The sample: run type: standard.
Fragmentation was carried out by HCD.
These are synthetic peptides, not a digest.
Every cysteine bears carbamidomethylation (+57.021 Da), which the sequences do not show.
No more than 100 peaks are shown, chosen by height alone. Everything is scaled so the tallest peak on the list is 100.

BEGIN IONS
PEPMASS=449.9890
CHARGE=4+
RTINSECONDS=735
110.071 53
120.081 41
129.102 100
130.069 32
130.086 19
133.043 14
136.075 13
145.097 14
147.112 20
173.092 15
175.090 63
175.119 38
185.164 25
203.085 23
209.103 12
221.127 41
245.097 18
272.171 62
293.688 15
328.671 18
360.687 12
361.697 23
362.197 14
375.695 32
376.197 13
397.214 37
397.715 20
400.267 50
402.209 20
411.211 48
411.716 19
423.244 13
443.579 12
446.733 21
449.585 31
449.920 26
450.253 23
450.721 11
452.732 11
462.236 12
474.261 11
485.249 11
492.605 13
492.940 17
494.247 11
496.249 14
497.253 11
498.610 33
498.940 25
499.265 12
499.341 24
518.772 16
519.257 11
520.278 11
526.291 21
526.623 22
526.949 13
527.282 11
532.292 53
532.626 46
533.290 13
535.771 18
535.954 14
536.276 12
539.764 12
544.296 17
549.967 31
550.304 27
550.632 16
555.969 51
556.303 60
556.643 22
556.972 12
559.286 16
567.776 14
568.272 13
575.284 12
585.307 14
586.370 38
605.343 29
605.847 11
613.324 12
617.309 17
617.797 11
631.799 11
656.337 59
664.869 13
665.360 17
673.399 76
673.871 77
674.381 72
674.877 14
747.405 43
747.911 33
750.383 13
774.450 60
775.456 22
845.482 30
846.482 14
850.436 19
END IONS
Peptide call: MATFHRAHATSSVKPR, probability 0.99
Modified residues: none | Formula: C77H125N27O21S | Theoretical neutral mass: 1795.9264 Da | Backbone bonds with an ion: 13 of 15 | Observed mass: 1795.927 Da | Residues whose order the peaks leave open: R6-H8
Peak labels: imm H = 110.071, imm F = 120.081, int(AT-CO) = 145.097, int(AT) = 173.092, a2 = 175.090, y1 = 175.119, b2 = 203.085, int(AH) = 209.103, y2 = 272.171, y5++ = 293.688, y3 = 400.267, y8++ = 423.244, y13+++ = 498.610, y13+++ 13C = 498.940, y4 = 499.341, y10-NH3++ = 518.772, y14+++ = 532.292, y14+++ 13C = 532.626, y15+++ = 555.969, y15+++ 13C = 556.303, y5 = 586.370, y11++ = 605.343, y11++ 13C = 605.847, y12-H2O++ = 664.869, y12-NH3++ = 665.360, y6 = 673.399, y12++ = 673.871, y13++ = 747.405, y13++ 13C = 747.911, y7 = 774.450, y7 13C = 775.456, y8 = 845.482, y8 13C = 846.482